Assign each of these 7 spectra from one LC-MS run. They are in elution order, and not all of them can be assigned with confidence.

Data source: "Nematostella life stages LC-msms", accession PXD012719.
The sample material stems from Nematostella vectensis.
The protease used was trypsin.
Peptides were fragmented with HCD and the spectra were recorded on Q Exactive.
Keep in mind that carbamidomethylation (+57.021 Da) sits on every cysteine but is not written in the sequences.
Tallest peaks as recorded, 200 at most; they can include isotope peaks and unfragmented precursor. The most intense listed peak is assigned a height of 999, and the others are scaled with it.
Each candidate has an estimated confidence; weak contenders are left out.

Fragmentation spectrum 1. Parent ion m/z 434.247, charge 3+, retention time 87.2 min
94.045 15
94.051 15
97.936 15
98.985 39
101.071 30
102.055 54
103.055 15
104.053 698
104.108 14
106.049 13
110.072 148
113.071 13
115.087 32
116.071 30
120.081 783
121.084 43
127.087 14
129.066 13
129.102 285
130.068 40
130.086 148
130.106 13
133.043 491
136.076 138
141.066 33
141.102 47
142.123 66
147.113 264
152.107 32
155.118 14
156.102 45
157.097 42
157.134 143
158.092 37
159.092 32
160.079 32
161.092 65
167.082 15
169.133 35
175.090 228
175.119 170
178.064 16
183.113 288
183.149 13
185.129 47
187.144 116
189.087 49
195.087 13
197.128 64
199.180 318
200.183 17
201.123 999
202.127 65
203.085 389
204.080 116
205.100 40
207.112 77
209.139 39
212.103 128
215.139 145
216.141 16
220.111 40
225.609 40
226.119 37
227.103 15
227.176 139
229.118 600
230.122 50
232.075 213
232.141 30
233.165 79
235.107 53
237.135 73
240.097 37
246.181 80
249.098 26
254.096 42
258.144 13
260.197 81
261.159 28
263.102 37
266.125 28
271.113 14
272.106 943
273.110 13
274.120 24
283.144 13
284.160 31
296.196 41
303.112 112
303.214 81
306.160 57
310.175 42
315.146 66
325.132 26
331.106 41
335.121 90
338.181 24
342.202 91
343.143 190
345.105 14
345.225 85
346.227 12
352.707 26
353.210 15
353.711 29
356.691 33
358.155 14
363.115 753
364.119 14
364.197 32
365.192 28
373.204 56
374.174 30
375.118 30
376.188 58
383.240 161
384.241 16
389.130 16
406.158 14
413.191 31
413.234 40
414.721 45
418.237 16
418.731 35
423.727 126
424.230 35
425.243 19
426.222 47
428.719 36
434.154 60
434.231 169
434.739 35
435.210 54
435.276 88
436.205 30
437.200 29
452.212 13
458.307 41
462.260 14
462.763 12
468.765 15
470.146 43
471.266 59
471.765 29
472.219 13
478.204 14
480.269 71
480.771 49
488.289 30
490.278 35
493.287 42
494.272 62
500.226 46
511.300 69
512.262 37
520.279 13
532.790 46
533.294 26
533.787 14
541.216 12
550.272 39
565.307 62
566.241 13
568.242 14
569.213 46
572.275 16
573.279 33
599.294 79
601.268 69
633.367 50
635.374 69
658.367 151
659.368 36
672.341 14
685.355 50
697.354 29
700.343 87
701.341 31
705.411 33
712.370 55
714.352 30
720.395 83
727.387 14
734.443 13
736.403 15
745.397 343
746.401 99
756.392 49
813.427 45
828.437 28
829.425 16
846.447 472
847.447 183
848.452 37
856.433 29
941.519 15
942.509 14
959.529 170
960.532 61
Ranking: not identified

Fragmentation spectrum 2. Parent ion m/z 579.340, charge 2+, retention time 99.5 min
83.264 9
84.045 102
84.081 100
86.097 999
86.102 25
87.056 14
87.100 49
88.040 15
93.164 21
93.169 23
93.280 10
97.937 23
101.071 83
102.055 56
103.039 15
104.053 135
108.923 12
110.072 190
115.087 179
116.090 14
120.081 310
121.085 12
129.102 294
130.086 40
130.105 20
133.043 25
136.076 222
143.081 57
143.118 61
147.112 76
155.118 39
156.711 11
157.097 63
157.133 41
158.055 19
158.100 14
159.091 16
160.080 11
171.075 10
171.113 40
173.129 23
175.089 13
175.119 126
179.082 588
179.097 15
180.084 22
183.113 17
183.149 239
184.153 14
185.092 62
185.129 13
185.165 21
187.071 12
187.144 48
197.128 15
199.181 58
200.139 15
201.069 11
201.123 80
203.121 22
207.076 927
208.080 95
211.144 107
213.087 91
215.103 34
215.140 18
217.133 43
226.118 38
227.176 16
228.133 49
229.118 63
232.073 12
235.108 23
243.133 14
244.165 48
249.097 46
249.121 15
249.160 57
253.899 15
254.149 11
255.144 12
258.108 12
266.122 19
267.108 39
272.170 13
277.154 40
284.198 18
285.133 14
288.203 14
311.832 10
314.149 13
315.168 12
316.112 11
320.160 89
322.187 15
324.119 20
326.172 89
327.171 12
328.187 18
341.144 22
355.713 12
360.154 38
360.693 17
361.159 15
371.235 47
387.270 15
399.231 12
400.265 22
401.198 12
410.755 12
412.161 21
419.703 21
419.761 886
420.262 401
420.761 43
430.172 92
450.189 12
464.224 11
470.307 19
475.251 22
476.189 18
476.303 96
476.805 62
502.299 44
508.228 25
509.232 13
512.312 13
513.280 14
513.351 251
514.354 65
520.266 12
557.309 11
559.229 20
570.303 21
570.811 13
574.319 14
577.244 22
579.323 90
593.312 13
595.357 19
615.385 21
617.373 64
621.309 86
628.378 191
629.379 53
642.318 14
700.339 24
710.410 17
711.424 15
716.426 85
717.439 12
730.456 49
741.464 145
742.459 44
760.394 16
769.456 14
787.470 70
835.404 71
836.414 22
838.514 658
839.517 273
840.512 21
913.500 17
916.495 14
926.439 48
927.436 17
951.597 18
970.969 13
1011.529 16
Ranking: unassigned

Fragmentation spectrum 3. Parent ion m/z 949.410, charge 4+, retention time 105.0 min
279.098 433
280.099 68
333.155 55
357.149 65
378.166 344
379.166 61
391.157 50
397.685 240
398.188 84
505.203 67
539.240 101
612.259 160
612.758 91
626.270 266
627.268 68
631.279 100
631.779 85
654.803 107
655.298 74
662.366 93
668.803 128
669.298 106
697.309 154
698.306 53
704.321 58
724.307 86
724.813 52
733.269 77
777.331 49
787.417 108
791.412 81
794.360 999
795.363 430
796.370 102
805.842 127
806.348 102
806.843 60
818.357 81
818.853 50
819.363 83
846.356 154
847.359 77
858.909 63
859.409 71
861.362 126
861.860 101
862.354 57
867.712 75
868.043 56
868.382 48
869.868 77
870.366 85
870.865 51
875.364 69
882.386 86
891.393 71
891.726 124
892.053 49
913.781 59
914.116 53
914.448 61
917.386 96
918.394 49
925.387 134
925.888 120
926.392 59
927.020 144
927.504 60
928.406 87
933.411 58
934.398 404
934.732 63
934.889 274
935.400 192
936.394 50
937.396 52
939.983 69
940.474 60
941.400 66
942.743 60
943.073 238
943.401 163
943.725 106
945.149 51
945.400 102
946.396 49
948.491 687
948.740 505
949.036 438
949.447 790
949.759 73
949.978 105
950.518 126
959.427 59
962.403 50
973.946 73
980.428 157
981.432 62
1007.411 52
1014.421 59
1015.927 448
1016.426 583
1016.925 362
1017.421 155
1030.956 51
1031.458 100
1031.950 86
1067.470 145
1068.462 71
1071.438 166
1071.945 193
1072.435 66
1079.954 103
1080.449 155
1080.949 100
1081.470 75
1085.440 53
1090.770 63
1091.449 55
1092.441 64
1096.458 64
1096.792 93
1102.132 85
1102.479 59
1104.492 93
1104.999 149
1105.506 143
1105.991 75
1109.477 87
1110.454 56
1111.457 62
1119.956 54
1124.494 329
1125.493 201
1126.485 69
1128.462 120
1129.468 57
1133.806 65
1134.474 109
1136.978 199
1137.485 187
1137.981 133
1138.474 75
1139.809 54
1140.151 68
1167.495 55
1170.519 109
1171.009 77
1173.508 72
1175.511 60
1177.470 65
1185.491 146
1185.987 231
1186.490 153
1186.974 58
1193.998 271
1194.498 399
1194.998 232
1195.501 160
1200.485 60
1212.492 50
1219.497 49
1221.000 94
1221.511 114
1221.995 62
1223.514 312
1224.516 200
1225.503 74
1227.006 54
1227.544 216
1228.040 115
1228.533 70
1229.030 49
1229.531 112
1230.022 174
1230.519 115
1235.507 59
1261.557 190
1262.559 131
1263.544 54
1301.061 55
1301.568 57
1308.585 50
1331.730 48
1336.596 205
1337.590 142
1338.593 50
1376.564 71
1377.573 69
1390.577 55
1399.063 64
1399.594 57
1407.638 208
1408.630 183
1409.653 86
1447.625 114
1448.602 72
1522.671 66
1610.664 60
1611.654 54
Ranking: none found

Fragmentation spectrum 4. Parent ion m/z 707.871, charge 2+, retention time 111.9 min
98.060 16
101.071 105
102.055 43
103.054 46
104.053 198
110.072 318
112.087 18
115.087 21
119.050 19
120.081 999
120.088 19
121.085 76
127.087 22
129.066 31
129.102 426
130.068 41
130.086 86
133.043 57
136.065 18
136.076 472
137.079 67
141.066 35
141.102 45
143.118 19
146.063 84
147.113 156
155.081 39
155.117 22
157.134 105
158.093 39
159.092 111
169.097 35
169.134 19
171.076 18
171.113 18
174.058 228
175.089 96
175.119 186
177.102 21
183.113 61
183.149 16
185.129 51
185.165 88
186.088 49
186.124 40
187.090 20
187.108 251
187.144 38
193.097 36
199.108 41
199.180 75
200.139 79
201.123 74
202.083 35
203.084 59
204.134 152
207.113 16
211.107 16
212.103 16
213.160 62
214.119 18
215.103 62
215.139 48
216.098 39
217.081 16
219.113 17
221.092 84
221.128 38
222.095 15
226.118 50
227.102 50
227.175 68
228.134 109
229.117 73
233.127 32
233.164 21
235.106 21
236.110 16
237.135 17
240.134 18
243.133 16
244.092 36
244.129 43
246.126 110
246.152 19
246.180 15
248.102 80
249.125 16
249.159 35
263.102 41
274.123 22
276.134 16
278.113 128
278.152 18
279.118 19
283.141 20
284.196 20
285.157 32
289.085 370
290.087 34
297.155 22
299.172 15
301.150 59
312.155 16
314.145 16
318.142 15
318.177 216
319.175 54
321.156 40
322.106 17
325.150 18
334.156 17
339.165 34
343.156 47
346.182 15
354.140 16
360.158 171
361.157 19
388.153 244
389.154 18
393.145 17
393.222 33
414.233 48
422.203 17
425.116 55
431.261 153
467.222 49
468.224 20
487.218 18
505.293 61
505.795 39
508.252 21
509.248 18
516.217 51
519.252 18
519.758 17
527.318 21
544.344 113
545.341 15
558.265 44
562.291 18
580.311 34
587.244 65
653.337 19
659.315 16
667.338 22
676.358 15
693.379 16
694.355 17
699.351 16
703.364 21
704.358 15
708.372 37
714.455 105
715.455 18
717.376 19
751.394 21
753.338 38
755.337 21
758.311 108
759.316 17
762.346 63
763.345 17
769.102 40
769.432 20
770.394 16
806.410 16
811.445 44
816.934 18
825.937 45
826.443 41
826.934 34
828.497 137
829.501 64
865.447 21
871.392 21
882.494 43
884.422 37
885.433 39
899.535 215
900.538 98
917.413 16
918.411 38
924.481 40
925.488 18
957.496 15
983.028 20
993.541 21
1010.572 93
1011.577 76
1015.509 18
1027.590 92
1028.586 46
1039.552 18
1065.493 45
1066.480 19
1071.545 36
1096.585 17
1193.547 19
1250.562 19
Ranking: unknown

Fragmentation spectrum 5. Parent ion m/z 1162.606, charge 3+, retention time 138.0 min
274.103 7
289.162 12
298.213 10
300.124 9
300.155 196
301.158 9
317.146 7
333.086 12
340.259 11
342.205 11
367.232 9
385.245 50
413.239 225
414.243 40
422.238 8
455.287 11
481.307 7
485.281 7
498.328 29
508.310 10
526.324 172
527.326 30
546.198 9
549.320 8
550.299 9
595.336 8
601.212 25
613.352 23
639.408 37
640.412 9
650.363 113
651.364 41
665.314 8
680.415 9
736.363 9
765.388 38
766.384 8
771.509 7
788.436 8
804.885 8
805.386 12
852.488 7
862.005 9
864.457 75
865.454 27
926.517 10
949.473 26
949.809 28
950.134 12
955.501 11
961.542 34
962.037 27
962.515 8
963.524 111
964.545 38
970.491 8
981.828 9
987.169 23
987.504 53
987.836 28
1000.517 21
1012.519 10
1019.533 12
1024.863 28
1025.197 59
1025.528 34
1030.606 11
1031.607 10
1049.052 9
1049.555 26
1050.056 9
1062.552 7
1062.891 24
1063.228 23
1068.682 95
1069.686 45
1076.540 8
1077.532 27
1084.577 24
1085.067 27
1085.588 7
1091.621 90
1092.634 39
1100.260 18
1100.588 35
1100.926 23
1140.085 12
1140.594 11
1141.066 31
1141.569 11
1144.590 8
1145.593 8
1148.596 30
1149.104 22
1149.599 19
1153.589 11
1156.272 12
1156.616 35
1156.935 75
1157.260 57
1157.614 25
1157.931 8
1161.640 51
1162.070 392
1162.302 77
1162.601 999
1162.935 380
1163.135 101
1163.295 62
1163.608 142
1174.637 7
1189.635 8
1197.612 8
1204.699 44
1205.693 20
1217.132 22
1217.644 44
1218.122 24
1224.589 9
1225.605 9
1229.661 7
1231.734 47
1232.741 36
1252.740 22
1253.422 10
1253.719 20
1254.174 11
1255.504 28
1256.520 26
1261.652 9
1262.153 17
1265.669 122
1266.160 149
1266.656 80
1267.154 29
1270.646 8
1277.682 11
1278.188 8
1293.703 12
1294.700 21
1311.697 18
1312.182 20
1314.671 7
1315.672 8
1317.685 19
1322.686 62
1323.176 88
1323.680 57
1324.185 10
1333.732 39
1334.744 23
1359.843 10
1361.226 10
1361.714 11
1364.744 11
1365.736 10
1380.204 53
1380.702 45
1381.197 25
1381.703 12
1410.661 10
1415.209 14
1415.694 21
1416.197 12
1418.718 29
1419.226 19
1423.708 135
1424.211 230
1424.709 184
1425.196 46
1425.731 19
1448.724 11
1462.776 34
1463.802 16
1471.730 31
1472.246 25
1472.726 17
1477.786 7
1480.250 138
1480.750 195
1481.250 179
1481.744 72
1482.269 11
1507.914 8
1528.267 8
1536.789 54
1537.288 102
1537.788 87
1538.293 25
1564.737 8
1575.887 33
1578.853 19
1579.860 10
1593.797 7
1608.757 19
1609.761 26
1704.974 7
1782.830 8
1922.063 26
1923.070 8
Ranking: no peptide assigned

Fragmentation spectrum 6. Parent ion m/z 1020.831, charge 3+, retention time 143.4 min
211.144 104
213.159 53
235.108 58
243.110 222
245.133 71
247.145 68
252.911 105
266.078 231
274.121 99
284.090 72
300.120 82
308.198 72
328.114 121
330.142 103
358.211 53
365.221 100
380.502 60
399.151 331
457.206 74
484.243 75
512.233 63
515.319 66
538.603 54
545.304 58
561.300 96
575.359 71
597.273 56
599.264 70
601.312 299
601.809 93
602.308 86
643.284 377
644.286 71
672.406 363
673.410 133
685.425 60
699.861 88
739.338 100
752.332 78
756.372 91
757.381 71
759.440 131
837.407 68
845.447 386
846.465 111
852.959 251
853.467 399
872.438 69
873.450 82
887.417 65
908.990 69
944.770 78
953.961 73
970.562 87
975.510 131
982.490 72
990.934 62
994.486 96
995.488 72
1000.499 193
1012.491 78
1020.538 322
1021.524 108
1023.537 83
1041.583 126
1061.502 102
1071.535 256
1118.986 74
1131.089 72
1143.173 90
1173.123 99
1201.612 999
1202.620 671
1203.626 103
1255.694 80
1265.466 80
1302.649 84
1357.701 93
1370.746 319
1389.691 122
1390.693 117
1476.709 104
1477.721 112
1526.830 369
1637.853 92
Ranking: not identified

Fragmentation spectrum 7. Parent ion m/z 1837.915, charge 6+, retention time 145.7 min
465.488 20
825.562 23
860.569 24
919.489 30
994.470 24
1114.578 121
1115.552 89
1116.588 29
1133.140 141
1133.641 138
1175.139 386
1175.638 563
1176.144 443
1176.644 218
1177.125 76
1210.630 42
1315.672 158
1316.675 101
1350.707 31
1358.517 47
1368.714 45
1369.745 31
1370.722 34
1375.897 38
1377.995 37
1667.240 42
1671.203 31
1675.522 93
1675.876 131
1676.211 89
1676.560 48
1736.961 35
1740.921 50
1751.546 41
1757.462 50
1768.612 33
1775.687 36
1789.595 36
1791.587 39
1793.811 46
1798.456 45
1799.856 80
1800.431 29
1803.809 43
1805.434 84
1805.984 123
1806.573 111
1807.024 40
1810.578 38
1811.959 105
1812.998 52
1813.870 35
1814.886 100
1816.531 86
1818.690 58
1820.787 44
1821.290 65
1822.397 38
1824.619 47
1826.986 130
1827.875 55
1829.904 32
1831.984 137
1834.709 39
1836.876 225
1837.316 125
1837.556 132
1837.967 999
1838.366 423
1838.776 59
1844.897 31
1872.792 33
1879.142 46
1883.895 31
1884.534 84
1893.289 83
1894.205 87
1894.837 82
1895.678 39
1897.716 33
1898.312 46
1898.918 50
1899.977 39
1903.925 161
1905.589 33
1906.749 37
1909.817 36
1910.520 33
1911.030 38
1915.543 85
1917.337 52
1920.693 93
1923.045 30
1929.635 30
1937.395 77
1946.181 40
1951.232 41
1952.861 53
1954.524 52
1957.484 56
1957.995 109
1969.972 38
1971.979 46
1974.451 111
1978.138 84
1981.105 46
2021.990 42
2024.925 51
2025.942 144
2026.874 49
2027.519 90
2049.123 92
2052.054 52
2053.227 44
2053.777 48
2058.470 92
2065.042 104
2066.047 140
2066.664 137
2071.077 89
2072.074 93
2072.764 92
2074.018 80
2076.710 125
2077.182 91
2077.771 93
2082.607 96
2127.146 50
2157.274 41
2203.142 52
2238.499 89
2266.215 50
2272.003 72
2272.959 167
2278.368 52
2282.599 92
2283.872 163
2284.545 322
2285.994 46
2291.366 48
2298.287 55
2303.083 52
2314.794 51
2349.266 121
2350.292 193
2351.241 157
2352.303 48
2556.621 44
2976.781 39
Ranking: unidentified